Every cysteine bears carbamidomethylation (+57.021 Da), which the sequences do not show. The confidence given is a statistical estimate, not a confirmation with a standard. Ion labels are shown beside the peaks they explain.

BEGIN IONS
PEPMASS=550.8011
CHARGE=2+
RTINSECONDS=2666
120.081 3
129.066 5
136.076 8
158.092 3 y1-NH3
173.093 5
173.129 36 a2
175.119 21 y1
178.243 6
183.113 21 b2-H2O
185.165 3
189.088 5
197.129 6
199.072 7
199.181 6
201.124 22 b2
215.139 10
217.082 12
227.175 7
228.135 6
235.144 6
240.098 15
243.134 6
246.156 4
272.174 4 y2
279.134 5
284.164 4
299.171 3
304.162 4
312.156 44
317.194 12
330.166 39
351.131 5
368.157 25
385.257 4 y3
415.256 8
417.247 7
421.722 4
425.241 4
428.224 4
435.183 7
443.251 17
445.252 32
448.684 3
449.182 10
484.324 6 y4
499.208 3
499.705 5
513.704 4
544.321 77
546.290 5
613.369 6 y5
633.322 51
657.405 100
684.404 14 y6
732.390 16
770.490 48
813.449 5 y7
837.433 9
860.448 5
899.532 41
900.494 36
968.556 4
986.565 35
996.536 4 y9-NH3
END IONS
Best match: SLSEAEVLPR - 99%
Calculated monoisotopic mass: 1099.5873 Da | Mass error: +0.3 ppm | Share of listed intensity explained: 16% | Cleavages seen: 8 of 9 | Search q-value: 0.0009

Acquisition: Species sampled: Moorella thermoacetica ATCC 39073. Conditions of this sample: strain: ATCC 39073. The protease used was trypsin. MS/MS on Orbitrap Fusion Lumos, fragmentation by HCD.